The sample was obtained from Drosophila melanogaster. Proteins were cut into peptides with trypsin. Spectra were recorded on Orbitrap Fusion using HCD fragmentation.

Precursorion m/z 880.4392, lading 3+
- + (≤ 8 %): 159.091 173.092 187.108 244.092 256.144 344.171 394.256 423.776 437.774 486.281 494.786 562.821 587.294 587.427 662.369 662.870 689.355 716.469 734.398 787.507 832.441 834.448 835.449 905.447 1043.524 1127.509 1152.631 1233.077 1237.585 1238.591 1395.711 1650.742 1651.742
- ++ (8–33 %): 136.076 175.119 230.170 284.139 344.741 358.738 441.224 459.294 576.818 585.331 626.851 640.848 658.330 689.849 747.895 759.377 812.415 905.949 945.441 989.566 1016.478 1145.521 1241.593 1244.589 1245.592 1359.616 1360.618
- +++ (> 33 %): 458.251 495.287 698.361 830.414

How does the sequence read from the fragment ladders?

Converting the precursor at m/z 880.4392 (3+) to neutral mass gives 2638.296 Da.

Here is the y series, read from the C-terminus and starting from water plus a proton (19.018):
y1 175.119: +156.101 = R
y3 458.251: +283.132 = possibly P + W
y4 587.294: +129.043 = E
y5 658.330: +71.036 = A
y6 759.377: +101.047 = T
y7 830.414: +71.037 = A
y8 945.441: +115.027 = D
y9 1016.478: +71.037 = A
y10 1145.521: +129.043 = E
y11 1244.589: +99.068 = V
y12 1359.616: +115.027 = D
y14 1650.742: +291.126 = possibly Q + Y
Delta (MH+ - last y): 988.56 = an open gap

Take a proton (1.007) as the start and read the b series from the N-terminus:
b1 587.427: +586.420 = K(+229.16) with the terminal +229.16
b2 716.469: +129.042 = E
b3 787.507: +71.038 = A
b5 989.566: +202.059 = possibly A + M, or D + S
b6 1152.631: +163.065 = Y
b8 1395.711: +243.080 = possibly D + Q, or E + N

Between the cleavages of b 1152.631 and y 1359.616, by the precursor mass: 128.06 = Q

These steps get as far as (+229.16)-K(+229.16)EA{202.059}YQDVEADATAE{283.132}R, leaving the gaps open.

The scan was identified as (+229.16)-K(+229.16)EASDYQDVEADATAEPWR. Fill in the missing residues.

202.059: SD, 202.059 by calculation
283.132: PW, 283.132 by calculation
The whole peptide comes to 2638.292 Da, against 2638.296 measured.

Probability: 99%
Fragment assignments:
mz,ion
495.29,b5^2
698.36,b8^2
458.25,y3
830.41,y7
441.22,y3-17
230.17,whole tag
1016.48,y9
175.12,y1
1145.52,y10
640.85,b7^2
989.57,b5
945.44,y8
1245.59,y11+i
1244.59,y11
812.42,b10^2
1360.62,y12+i
576.82,b6^2
747.90,b9^2
905.95,b12^2+i
358.74,b2^2
759.38,y6
1359.62,y12
136.08,immonium Y
284.14,internal PW
689.85,b8-17^2
658.33,y5
1395.71,b8
905.45,b12^2
1651.74,y14+i
344.17,y2-17
394.26,b3^2
256.14,internal PW-28
716.47,b2
437.77,b4^2
689.36,b8-18^2
244.09,internal QD
1152.63,b6
159.09,immonium W
587.29,y4
1127.51,y10-18
1650.74,y14
486.28,b5-18^2
587.43,b1
173.09,internal AT
787.51,b3